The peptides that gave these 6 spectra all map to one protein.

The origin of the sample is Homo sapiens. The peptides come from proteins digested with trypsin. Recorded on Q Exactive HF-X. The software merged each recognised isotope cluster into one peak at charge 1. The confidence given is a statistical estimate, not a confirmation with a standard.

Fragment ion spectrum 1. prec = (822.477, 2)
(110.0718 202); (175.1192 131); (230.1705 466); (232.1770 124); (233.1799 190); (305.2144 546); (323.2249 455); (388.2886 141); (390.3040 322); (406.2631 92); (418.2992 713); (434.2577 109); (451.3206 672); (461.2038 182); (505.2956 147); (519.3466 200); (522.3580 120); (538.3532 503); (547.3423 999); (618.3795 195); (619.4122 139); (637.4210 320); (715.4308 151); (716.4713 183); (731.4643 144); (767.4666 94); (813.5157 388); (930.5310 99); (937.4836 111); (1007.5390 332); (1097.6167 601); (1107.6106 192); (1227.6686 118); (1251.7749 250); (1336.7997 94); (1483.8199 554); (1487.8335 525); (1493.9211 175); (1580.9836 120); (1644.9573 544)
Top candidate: [TMTpro]-LEPAYQ[Deamidated]VSK[TMTpro] (98%)
Annotated peaks:
mz,ion
305.21,cleaved tag
390.30,a1+
418.30,b1+
451.32,y1+
461.20,int EPAY
519.35,a2+
538.35,y2+
547.34,b2+
619.41,y3-H2O+
637.42,y3+
715.43,b4+
1007.54,b6+
1097.62,y7+

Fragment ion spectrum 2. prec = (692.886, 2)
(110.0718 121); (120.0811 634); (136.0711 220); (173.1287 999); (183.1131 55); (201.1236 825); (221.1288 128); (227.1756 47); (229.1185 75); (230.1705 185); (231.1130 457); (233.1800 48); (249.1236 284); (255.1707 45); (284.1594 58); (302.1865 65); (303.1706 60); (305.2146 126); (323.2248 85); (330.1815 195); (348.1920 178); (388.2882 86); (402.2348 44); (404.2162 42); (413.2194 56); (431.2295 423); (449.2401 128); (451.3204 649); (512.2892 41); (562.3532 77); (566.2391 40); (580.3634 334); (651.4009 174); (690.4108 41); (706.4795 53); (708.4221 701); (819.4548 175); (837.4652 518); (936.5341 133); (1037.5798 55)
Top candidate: SIFTVEGAEK[TMTpro] (99%)
Annotated peaks:
mz,ion
120.08,F immonium
173.13,a2+
183.11,b2-H2O+
201.12,b2+
221.13,int FT-CO
229.12,int VE
231.11,int FT-H2O
249.12,int FT
305.21,cleaved tag
330.18,b3-H2O+
348.19,b3+
431.23,b4-H2O+
449.24,b4+
451.32,y1+
562.35,y2-H2O+
580.36,y2+
651.40,y3+
690.41,y4-H2O+
708.42,y4+
819.45,y5-H2O+
837.47,y5+
936.53,y6+
1037.58,y7+

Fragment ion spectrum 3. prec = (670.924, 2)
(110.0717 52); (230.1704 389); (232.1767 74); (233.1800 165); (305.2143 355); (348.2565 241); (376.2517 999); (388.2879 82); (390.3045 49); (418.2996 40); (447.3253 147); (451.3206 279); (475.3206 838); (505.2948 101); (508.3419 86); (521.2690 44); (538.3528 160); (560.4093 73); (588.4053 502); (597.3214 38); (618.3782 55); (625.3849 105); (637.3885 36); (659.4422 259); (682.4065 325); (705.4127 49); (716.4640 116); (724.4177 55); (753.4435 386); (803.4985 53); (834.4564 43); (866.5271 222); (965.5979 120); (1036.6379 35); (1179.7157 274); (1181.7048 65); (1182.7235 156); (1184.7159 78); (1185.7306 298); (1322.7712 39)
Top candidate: [TMTpro]-AVIAGSSK[TMTpro] (99%)
Annotated peaks:
mz,ion
305.21,cleaved tag
348.26,a1+
376.25,b1+
447.33,a2+
451.32,y1+
475.32,b2+
538.35,y2+
560.41,a3+
588.41,b3+
625.38,y3+
659.44,b4+
682.41,y4+
716.46,b5+
753.44,y5+
803.50,b6+
866.53,y6+
965.60,y7+

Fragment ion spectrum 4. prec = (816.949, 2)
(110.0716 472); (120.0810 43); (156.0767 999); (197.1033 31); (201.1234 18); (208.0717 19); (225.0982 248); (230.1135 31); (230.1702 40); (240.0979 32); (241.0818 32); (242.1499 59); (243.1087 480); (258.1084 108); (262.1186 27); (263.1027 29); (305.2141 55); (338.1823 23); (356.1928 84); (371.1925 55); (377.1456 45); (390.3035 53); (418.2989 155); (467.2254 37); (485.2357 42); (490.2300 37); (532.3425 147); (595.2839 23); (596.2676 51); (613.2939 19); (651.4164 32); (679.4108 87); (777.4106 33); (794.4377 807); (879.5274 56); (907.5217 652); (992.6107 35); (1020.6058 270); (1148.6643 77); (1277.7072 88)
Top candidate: [TMTpro]-LNFDLIQELSH (99%)
Annotated peaks:
mz,ion
110.07,H immonium
120.08,F immonium
156.08,y1+
201.12,int LS
225.10,y2-H2O+
230.11,int QE-CO
240.10,int QE-H2O
242.15,int IQ
243.11,y2+
258.11,int QE
262.12,int NF
263.10,int FD
305.21,cleaved tag
338.18,y3-H2O+
356.19,y3+
371.19,int IQE
377.15,int NFD
390.30,a1+
418.30,b1+
467.23,y4-H2O+
485.24,y4+
490.23,int NFDL
532.34,b2+
595.28,y5-H2O+
596.27,y5-NH3+
613.29,y5+
651.42,a3+
679.41,b3+
777.41,b4-NH3+
794.44,b4+
879.53,a5+
907.52,b5+
992.61,a6+
1020.61,b6+
1148.66,b7+
1277.71,b8+

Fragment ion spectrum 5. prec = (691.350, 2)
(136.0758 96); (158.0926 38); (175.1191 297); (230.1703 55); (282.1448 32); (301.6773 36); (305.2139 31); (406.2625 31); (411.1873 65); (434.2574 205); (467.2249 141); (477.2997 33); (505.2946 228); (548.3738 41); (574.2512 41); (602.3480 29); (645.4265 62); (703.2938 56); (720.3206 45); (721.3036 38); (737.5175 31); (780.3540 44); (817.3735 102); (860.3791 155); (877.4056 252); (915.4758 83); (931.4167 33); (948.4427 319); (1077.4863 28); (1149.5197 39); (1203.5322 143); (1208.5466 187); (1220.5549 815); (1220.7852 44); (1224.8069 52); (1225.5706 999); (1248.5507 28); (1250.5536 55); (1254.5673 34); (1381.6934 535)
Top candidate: [TMTpro]-Q[Deamidated]APPSEYER (99%)
Annotated peaks:
mz,ion
136.08,Y immonium
158.09,y1-NH3+
175.12,y1+
282.14,int PPS
305.21,cleaved tag
406.26,a1+
411.19,int PPSE
434.26,b1+
467.22,y3+
477.30,a2+
505.29,b2+
574.25,int PPSEY
602.35,b3+
703.29,int PPSEYE
780.35,y6+
860.38,y7-NH3+
877.41,y7+
915.48,b6+
931.42,y8-NH3+
948.44,y8+
1381.69,prec+

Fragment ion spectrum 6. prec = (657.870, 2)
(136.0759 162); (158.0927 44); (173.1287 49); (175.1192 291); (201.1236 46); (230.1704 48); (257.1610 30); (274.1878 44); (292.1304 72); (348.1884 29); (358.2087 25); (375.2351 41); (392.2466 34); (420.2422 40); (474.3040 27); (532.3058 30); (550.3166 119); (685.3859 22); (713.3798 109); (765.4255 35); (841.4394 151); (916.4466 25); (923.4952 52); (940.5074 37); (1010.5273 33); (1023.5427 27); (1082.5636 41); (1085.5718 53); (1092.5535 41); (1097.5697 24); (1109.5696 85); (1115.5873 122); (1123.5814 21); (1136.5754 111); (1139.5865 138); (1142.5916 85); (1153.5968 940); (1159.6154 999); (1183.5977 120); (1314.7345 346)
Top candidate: [TMTpro]-SGTYQVTVR (99%)
Annotated peaks:
mz,ion
136.08,Y immonium
158.09,y1-NH3+
175.12,y1+
257.16,y2-NH3+
274.19,y2+
358.21,y3-NH3+
375.24,y3+
392.25,b1+
474.30,y4+
532.31,b3-H2O+
550.32,b3+
685.39,a4+
713.38,b4+
765.43,y6+
841.44,b5+
923.50,y8+
940.51,b6+
1023.54,b7-H2O+
1314.73,prec+

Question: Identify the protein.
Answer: Myosin-binding protein C, cardiac-type (MYBPC3, Q14896).

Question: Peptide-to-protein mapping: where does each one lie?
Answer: AVIAGSSK (80-87), QAPPSEYER (327-335), LEPAYQVSK (369-377), SIFTVEGAEK (734-743), LNFDLIQELSH (821-831), SGTYQVTVR (1040-1048).

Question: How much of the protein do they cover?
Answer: The sequence coverage is 56 of 1274 residues, equal to 4%.